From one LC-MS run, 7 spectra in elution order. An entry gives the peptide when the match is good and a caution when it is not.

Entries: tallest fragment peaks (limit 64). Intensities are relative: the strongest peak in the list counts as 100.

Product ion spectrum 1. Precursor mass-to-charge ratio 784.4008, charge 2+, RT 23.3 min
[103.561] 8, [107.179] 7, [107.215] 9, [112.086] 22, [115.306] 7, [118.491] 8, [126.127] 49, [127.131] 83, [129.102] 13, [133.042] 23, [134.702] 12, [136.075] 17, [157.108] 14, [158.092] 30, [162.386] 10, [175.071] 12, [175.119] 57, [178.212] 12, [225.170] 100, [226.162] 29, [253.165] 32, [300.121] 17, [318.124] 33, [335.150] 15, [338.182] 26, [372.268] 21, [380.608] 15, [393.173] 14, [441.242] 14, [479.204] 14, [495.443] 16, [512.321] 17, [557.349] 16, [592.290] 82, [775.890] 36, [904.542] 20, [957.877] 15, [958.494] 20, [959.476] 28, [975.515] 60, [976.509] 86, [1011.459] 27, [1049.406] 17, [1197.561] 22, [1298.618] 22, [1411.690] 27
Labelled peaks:
* 175.12 = y1 +R
* 335.15 = y2 +C(+57.02)
* 479.20 = y4 +SG
* 592.29 = y5 +L
* 557.35 = b5
* 975.52 = b9
* 157.11 = y1-H2O
* 158.09 = y1-NH3
* 318.12 = y2-NH3
* 253.17 = b2-NH3
* 441.24 = b4-NH3
* 958.49 = b9-NH3
* 112.09 = imm(R-NH3)
* 133.04 = imm(C(cam))
Interpretation: RLTSVTTTDLSGC(+57.02)R picked at isotope +1
ID confidence: 0.90
Also possible: none close
Chemical formula: C62H111N21O24S
From protein: biotin carboxylase (KCV87_34620, A0AA45R489)
Taxon: Actinosynnema pretiosum

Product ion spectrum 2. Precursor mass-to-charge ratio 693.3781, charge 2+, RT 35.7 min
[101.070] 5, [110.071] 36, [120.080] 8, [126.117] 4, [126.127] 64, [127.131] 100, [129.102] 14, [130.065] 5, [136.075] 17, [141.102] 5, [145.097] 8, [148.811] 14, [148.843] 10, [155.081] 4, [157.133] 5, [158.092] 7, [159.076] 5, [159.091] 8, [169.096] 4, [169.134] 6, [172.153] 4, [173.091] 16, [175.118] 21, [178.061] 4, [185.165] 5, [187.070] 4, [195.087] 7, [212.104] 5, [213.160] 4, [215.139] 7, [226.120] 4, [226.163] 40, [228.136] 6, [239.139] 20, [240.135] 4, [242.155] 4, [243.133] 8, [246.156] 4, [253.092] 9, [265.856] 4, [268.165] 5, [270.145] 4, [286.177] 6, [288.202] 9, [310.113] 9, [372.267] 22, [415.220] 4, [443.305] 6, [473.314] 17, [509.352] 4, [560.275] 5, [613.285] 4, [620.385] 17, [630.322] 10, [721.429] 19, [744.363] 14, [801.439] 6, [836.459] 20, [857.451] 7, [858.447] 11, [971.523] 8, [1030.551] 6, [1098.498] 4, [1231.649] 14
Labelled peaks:
* 175.12 = y1 +R
* 630.32 = y6
* 744.36 = y7 +N
* 857.45 = y8 +I
* 173.09 = b2 +TA
* 286.18 = b3 +L
* 415.22 = b4 +E
* 158.09 = y1-NH3
* 155.08 = b2-H2O
* 268.17 = b3-H2O
* 145.10 = a2
* 858.45 = y8 iso1
Interpretation: TALELINPATGER picked at isotope +1
ID confidence: 0.90
Also possible: none close
Chemical formula: C59H101N17O21
From protein: Aldehyde dehydrogenase (KCV87_09615, A0AA45LBL2)
Taxon: Actinosynnema pretiosum

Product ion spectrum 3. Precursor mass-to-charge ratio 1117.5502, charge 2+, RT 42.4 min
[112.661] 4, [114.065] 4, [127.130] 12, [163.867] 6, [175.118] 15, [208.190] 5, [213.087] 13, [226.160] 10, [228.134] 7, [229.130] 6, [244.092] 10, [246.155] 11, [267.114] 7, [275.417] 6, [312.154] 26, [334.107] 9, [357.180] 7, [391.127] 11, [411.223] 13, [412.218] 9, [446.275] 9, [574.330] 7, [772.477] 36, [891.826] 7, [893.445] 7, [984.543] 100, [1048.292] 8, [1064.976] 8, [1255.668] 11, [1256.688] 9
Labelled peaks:
* 175.12 = y1 +R
* 246.16 = y2 +A
* 446.28 = y4 +TV
* 574.33 = y5 +Q
* 772.48 = y7 +VV
* 984.54 = y9 +PD
* 1255.67 = y12 +GVD
* 228.13 = b3 +LGG
* 357.18 = b4 +E
* 229.13 = y2-NH3
* 213.09 = internal-DP
* 244.09 = internal-GGE
* 312.15 = internal-VDP
* 334.11 = internal-GEM(+15.99)
* 391.13 = internal-GGEM(+15.99)
* 411.22 = internal-PDVV
Interpretation: LGGEM(+15.99)FGGGGVGVDPDVVQTVAR picked at isotope +1
ID confidence: 0.90
Also possible: none close
Chemical formula: C95H153N27O33S
From protein: Uridylate kinase (pyrH, A0AA45R7R3)
Taxon: Actinosynnema pretiosum

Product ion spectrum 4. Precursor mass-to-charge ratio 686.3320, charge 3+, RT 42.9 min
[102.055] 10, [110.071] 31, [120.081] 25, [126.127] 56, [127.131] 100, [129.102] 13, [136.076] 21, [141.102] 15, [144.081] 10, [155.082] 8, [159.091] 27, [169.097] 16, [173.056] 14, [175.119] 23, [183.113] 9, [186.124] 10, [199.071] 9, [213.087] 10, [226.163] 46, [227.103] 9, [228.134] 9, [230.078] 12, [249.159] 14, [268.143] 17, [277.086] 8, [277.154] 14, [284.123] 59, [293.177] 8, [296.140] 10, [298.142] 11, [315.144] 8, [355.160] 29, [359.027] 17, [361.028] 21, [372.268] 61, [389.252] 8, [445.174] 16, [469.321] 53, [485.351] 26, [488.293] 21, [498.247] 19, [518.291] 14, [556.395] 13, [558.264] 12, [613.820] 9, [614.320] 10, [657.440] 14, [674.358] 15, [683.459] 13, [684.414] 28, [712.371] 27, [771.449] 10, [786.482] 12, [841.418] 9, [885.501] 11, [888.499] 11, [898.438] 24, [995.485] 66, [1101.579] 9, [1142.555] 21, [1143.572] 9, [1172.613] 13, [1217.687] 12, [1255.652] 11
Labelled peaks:
* 175.12 = y1 +R
* 389.25 = y3 +LT
* 518.29 = y4 +E
* 712.37 = y6 +GH
* 841.42 = y7 +E
* 898.44 = y8 +G
* 995.49 = y9 +P
* 498.25 = y9++
* 1142.56 = y10 +F
* 1255.65 = y11 +L
* 173.06 = b2 +N(+0.98)G
* 186.12 = y3-H2O++
* 284.12 = internal-PGE
* 445.17 = internal-PAEM(+15.99)
* 102.06 = imm(E)
* 110.07 = imm(H)
* 120.08 = imm(F)
Interpretation: N(+0.98)GAPAEM(+15.99)LLFPGEGHELTR picked at isotope +1
ID confidence: 0.90
Also possible: none close
Chemical formula: C89H138N24O30S
From protein: S9 family peptidase (KCV87_27895, A0AA45L4D8)
Taxon: Actinosynnema pretiosum

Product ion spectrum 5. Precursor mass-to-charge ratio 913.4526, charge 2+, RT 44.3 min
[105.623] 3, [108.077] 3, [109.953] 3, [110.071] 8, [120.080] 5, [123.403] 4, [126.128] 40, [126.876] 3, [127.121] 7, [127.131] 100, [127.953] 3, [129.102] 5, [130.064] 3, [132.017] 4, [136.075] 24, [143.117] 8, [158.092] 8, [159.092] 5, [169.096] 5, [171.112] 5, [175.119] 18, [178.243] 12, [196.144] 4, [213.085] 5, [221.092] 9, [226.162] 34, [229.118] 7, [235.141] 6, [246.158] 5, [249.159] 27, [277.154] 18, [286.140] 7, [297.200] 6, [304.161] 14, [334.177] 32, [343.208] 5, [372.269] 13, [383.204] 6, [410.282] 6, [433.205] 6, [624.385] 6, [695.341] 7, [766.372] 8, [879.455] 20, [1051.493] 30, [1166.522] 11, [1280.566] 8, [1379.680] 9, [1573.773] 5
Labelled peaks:
* 175.12 = y1 +R
* 304.16 = y2 +E
* 433.21 = y3 +E
* 695.34 = y5 +YV
* 766.37 = y6 +A
* 879.46 = y7 +L
* 1051.49 = y9 +GD
* 1166.52 = y10 +N(+0.98)
* 1280.57 = y11 +N
* 277.15 = b2 +LY
* 334.18 = b3 +G
* 158.09 = y1-NH3
* 249.16 = a2
* 286.14 = internal-GDL
* 136.08 = imm(Y)
Interpretation: LYGIVNN(+0.98)GDLAYVEER
ID confidence: 0.90
Also possible: none close
Chemical formula: C81H124N20O28
Precursor mass error: +0.7 ppm
From protein: Peroxynitrite isomerase (KCV87_21815, A0AA45L2I6)
Taxon: Actinosynnema pretiosum

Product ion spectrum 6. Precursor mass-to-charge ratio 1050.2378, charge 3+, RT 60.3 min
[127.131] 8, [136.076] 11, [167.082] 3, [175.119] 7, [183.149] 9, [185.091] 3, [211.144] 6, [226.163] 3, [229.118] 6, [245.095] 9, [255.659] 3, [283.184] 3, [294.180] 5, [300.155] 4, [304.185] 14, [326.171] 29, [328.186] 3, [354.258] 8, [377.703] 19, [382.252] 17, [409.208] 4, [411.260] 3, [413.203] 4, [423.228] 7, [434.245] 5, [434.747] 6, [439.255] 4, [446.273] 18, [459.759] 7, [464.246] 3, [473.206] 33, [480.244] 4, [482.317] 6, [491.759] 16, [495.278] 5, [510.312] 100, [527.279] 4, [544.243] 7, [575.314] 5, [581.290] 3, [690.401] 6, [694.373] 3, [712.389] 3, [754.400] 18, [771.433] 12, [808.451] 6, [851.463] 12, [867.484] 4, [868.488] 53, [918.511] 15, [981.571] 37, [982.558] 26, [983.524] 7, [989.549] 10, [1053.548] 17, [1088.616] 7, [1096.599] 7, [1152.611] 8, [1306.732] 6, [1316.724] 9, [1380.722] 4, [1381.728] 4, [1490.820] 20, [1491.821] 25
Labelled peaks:
* 175.12 = y1 +R
* 446.27 = y4 +GTL
* 575.31 = y5 +E
* 771.43 = y7 +PV
* 981.57 = y9 +LP
* 1096.60 = y10 +D
* 1306.73 = y12 +PL
* 1490.82 = y14 +PS
* 434.75 = b8++
* 1381.73 = b13
* 754.40 = y7-NH3
* 377.70 = y7-NH3++
* 851.46 = y8-NH3
* 294.18 = internal-PPV
* 300.16 = internal-LDA
* 326.17 = internal-PLD
* 328.19 = internal-VID
* 413.20 = internal-SPLD
* 439.26 = internal-PLDL
* 480.24 = internal-PPVEG
* 581.29 = internal-PPVEGT
* 136.08 = imm(Y)
* 1491.82 = y14 iso1
Interpretation: NKGVQPMLDAVIDYLPSPLDLPPVEGTLR picked at isotope +1
ID confidence: 0.85
Also possible: another sequence or form (confidence 0.15)
Chemical formula: C142H231N35O43S
From protein: Elongation factor G (fusA, A0AA45L2V1)
Taxon: Actinosynnema pretiosum

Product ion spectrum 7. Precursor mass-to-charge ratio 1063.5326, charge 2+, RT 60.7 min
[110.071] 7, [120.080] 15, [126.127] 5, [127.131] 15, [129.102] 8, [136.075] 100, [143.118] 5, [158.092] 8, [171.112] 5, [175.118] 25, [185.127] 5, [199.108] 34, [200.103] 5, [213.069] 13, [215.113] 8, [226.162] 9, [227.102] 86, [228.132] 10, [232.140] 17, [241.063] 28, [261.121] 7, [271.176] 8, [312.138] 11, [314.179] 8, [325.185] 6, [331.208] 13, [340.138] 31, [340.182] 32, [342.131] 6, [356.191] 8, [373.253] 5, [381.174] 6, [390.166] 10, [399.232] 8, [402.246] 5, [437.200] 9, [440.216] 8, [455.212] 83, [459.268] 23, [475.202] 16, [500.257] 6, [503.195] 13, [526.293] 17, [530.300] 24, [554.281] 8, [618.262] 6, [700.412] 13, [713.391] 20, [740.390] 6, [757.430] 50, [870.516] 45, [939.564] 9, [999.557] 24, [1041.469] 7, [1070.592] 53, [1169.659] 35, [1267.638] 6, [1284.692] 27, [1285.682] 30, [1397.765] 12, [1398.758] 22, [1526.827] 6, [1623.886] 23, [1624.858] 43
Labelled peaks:
* 175.12 = y1 +R
* 232.14 = y2 +G
* 331.21 = y3 +V
* 402.25 = y4 +A
* 459.27 = y5 +G
* 530.30 = y6 +A
* 700.41 = y8 +GL
* 757.43 = y9 +G
* 870.52 = y10 +L
* 999.56 = y11 +E
* 1070.59 = y12 +A
* 1169.66 = y13 +V
* 1284.69 = y14 +D
* 1397.77 = y15 +L
* 1526.83 = y16 +E
* 1623.89 = y17 +P
* 241.06 = b2 +C(+39.99)P
* 340.14 = b3 +V
* 503.20 = b4 +Y
* 158.09 = y1-NH3
* 215.11 = y2-NH3
* 314.18 = y3-NH3
* 213.07 = a2
* 312.14 = a3
* 475.20 = a4
* 143.12 = internal-VA-CO
* 171.11 = internal-VA
* 185.13 = internal-LA
* 199.11 = internal-PE-CO
* 200.10 = internal-AGA
* 227.10 = internal-PE
* 228.13 = internal-LGG
* 261.12 = internal-YP
* 390.17 = internal-YPE
* 455.21 = internal-PELD
* 554.28 = internal-PELDV
* 136.08 = imm(Y)
Interpretation: C(+39.99)PVYPELDVAELGGLAGAVGR
ID confidence: 0.75
Also possible: another sequence or form (confidence 0.25)

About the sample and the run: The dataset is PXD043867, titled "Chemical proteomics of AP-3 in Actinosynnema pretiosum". Material from Actinosynnema pretiosum was analysed. Sample details: strain: ATCC 31280; material: mycelium cell lysate; genotype: wild type; extract: photoaffinity probe pull-down, streptavidin enrichment; tmt mix: dead-YNE control probe (126) and QG-YNE AP-3 probe (127). Protease used: trypsin. Instrument: Orbitrap Fusion Lumos (fragmentation by HCD).